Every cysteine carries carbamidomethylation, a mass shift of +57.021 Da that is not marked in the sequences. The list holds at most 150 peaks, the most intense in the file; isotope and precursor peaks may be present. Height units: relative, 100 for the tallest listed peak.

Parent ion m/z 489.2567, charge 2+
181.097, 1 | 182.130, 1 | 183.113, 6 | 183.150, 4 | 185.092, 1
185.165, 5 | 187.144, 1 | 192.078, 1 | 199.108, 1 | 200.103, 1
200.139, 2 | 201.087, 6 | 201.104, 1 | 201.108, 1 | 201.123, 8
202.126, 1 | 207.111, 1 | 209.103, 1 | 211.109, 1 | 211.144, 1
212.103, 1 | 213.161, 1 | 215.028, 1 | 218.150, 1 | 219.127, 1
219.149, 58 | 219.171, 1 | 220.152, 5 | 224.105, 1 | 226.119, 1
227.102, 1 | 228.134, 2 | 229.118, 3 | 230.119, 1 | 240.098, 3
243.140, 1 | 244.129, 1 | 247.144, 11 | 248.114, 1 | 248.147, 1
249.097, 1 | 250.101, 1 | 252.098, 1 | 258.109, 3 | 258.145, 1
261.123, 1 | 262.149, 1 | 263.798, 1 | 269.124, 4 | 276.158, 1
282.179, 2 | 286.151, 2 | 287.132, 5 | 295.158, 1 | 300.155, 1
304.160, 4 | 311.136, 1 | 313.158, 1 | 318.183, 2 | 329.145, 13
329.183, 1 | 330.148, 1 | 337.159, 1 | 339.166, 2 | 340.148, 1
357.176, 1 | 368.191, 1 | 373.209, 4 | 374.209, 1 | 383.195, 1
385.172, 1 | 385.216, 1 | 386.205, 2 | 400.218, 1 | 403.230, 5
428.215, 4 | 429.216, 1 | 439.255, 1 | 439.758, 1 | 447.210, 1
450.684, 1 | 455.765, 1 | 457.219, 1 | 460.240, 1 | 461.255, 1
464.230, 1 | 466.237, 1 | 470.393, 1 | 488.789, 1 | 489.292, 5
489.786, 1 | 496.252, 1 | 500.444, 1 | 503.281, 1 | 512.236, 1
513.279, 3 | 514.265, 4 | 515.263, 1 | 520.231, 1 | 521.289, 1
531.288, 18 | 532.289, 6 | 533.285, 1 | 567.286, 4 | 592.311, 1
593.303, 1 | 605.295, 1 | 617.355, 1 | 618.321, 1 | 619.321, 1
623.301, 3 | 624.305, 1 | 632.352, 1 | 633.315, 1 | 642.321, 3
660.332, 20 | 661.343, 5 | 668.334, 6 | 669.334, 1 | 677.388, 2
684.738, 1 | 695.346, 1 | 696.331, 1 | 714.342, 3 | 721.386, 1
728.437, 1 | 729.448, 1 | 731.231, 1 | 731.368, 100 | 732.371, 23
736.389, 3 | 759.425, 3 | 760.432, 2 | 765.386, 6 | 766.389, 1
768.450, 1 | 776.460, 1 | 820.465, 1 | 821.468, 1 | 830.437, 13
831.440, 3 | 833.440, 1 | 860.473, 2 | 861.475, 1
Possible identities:
#1 FVAEQVER (0.99)
Formula: C43H68N12O14; Calculated monoisotopic mass: 976.4978 Da; Mass error: +1.1 ppm; Matched intensity: 72%; Cleavages seen: 6 of 7; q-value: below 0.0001; Source protein: Dynein heavy chain (LMXM_26_1020, E9AY81); Neutral mass: 976.499 Da; Order taken from the database: E7-R8
Fragment annotation: 200.139 int QV-28, 201.087 int AE, 201.123 int VE-28, 202.126 int VE-28 13C, 211.109 int VE-18, 219.149 a2, 220.152 a2 13C, 228.134 int QV, 229.118 int VE, 240.098 int EQ-18, 247.144 b2, 248.147 b2 13C, 258.109 int EQ, 286.151 y2-18, 287.132 y2-17, 300.155 int VAE, 304.160 y2, 311.136 int AEQ-18, 318.183 b3, 329.145 int AEQ, 330.148 int AEQ 13C, 339.166 int EQV-18, 357.176 int EQV, 385.216 y3-18, 386.205 y3-17, 403.230 y3, 428.215 int VAEQ, 429.216 int VAEQ 13C, 513.279 y4-18, 514.265 y4-17, 515.263 y4-17 13C, 531.288 y4, 532.289 y4 13C, 642.321 y5-18, 660.332 y5, 714.342 y6-17, 731.368 y6, 732.371 y6 13C, 830.437 y7, 831.440 y7 13C

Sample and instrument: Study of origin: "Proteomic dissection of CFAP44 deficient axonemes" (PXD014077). The sample under study is from Leishmania mexicana MHOM/GT/2001/U1103. Experimental condition: strain: MHOM/GT/2001/U1103 Cas9 T7; material: flagellar skeletons (axonemes) of promastigotes; genotype: parental (Cas9 T7); extract: detergent- and salt-insoluble flagellar skeleton fraction. Digestion protease: trypsin. Precursors were fragmented using HCD; instrument: Q Exactive.